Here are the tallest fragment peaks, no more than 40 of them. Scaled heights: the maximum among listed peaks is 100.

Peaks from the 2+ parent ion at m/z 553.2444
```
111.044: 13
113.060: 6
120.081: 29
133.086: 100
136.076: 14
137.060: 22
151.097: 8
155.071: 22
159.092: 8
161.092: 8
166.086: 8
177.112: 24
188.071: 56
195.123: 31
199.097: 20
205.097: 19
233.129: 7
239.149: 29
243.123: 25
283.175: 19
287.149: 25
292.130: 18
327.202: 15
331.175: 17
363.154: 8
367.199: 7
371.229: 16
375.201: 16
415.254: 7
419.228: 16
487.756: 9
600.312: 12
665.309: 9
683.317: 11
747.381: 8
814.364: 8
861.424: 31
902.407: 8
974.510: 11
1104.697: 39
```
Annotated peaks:
ion	m/z
y1	205.097
y2	292.130
b6	683.317
b7	814.364
b6-H2O	665.309
immonium W	159.092
Peptide: ETLHMAMSW 0.90
Calculated monoisotopic mass: 1104.4732 Da
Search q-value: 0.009
Species: Homo sapiens
Neutral mass: 1104.474 Da
Order not fixed by the main ion series: E1-A6

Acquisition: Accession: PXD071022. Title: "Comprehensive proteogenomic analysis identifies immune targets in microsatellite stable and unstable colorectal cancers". The sample analysed here came from Homo sapiens. Sample conditions: material: primary tumor tissue (colon); clinical group: colorectal adenocarcinoma; extract: HLA class I peptides (W6/32 immunoprecipitation). No protease was used to prepare these peptides. The instrument in this experiment was Orbitrap Ascend.